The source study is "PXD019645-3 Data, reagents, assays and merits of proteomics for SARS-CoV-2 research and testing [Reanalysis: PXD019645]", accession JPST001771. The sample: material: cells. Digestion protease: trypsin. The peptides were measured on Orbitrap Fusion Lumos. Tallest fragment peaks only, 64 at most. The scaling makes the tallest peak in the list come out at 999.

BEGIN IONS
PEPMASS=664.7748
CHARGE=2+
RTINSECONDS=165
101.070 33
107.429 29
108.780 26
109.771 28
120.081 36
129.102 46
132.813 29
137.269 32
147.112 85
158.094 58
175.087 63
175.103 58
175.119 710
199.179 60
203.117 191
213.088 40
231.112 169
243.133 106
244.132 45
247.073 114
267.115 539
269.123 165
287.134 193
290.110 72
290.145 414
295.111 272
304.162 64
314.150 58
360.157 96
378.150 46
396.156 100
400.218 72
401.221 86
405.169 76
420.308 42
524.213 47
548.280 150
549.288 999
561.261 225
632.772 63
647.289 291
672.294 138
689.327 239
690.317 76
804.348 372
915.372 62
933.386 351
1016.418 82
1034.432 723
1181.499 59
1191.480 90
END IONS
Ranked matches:
  M[Oxidation]FTEDQGVDDR 0.99
Theoretical neutral mass: 1327.5350 Da
Precursor mass error: +0.0 ppm
Explained intensity: 58%
Measured neutral mass: 1327.535 Da
Order not shown by the fragments: G7-V8
Peak assignments: 1034.432 -> y9; 175.119 -> y1; 267.115 -> a2; 290.145 -> y2; 804.348 -> y7; 933.386 -> y8; 295.111 -> b2; 689.327 -> y6; 561.261 -> y5; 231.112 -> b2-CH4SO; 672.294 -> y6-NH3; 396.156 -> b3; 1016.418 -> y9-H2O; 405.169 -> y3; 632.772 -> precursor-CH4SO²⁺; 915.372 -> y8-H2O; 1181.499 -> y10; 158.094 -> y1-NH3; 378.150 -> b3-H2O; 120.081 -> imm(F); 101.070 -> imm(Q)